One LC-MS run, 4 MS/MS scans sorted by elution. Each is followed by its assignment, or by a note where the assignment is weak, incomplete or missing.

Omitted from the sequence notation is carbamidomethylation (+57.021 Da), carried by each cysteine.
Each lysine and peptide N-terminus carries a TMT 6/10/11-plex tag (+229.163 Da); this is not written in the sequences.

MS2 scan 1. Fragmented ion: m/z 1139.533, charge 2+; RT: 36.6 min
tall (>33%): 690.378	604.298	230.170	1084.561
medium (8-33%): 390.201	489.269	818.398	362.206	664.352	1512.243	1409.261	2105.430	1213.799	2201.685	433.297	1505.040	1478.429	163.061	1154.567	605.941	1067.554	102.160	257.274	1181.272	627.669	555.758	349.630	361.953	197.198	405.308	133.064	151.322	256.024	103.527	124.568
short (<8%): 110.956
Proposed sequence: CVDVDECSPPAEPCGK
Reliability: strong
Close rivals: -
Chemical formula: C88[13C]8H154N22[15N]2O33S3 | Bonds covered: 7 of 15 | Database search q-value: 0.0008 | Source protein: Fibulin-1 (Fbln1, Q08879) | Stretches of unproven order: V4-D5, E6-S8, P9-E12, P13-C14, G15-K16
Peak assignments:
* 230.170 = whole tag
* 362.206 = a1
* 390.201 = b1
* 433.297 = y2
* 489.269 = b2
* 604.298 = b3
* 690.378 = y4
* 818.398 = b5
* 1067.554 = y8-NH3
* 1084.561 = y8
* 1154.567 = y9-NH3

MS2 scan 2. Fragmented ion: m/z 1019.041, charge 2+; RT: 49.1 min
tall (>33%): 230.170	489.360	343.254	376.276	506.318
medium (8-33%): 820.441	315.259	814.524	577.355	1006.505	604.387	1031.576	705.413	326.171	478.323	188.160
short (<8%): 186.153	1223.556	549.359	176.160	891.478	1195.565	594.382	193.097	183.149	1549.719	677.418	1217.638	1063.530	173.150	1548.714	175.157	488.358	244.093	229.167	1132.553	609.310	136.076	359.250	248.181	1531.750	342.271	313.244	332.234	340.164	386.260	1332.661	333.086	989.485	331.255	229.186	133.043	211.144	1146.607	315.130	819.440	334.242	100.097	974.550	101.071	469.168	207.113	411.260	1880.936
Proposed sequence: LYAQDADGCPIDIK
Reliability: very strong
Close rivals: -
Chemical formula: C84[13C]8H147N19[15N]2O28S | Bonds covered: 12 of 13 | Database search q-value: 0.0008 | Source protein: Filamin-C (Flnc, Q8VHX6) | Stretches of unproven order: P10-I11
Peak assignments:
* 101.071 = Q immonium
* 133.043 = C(cam) immonium
* 136.076 = Y immonium
* 183.149 = internal PI-CO
* 211.144 = internal PI
* 230.170 = whole tag
* 244.093 = internal QD
* 315.130 = internal AQD
* 315.259 = a1
* 326.171 = internal PID
* 333.086 = internal DGC
* 343.254 = b1
* 359.250 = y1-NH3
* 376.276 = y1
* 478.323 = a2
* 489.360 = y2
* 506.318 = b2
* 549.359 = a3
* 577.355 = b3
* 604.387 = y3
* 677.418 = a4
* 705.413 = b4
* 814.524 = y5
* 820.441 = b5
* 891.478 = b6
* 974.550 = y6
* 989.485 = b7-NH3
* 1006.505 = b7
* 1031.576 = y7
* 1063.530 = b8
* 1146.607 = y8
* 1195.565 = a9
* 1217.638 = y9
* 1223.556 = b9
* 1332.661 = y10
* 1531.750 = y12
* 1548.714 = b12
* 1549.719 = b12 13C

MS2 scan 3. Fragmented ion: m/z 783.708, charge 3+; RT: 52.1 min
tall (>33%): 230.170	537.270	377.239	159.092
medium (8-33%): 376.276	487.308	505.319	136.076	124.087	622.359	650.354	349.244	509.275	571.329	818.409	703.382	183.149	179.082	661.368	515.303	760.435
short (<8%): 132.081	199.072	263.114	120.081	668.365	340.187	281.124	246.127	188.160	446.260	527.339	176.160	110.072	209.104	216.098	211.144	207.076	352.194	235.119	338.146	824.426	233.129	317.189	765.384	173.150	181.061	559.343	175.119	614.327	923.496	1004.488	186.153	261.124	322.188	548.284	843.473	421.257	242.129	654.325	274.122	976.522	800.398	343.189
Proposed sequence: FTSSSTASSYNHM[+15.9949]DPDK
Reliability: weak
Close rivals: -
Peak assignments:
* 110.072 = H immonium
* 120.081 = F immonium
* 136.076 = Y immonium
* 230.170 = whole tag
* 343.189 = y4-H2O^2
* 349.244 = a1
* 352.194 = y4^2
* 376.276 = y1
* 377.239 = b1
* 571.329 = y3-NH3
* 703.382 = y4

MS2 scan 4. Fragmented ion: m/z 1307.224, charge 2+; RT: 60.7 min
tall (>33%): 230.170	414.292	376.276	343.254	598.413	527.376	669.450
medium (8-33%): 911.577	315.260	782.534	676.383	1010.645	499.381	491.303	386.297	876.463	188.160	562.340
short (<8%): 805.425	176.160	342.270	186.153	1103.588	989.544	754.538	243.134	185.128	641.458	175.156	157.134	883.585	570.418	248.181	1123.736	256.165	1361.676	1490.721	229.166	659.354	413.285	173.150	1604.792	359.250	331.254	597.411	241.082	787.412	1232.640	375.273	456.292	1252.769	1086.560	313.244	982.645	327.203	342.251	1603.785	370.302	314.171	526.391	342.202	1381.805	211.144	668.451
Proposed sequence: IAIAALEVLEEENLAENADK
Reliability: very strong
Close rivals: -
Chemical formula: C109[13C]8H195N25[15N]2O39 | Bonds covered: 19 of 19 | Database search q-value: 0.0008 | Source protein: Ornithine aminotransferase, mitochondrial (Oat, P29758) | Stretches of unproven order: none
Peak assignments:
* 157.134 = internal AI-CO
* 185.128 = internal AI
* 230.170 = whole tag
* 243.134 = internal LE
* 256.165 = internal AIA
* 314.171 = internal ALE
* 315.260 = a1
* 327.203 = internal AIAA
* 342.202 = internal LEV
* 343.254 = b1
* 359.250 = y1-NH3
* 376.276 = y1
* 386.297 = a2
* 414.292 = b2
* 491.303 = y2
* 499.381 = a3
* 527.376 = b3
* 562.340 = y3
* 570.418 = a4
* 598.413 = b4
* 641.458 = a5
* 659.354 = y4-NH3
* 669.450 = b5
* 676.383 = y4
* 754.538 = a6
* 782.534 = b6
* 787.412 = y5-H2O
* 805.425 = y5
* 876.463 = y6
* 883.585 = a7
* 911.577 = b7
* 982.645 = a8
* 989.544 = y7
* 1010.645 = b8
* 1086.560 = y8-NH3
* 1103.588 = y8
* 1123.736 = b9
* 1232.640 = y9
* 1252.769 = b10
* 1361.676 = y10
* 1381.805 = b11
* 1490.721 = y11

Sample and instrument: Sample origin: Mus musculus. Sample details: strain: C57BL/6 background; material: tibialis anterior muscle; health: mixed: healthy and Duchenne muscular dystrophy models; multiplexed genotypes: wild type, mdx, mdx52 (3 mice each); fraction: IEF fraction 13. Digestion enzyme: trypsin. Mass spectrometer: Q Exactive. Fragmentation method: HCD.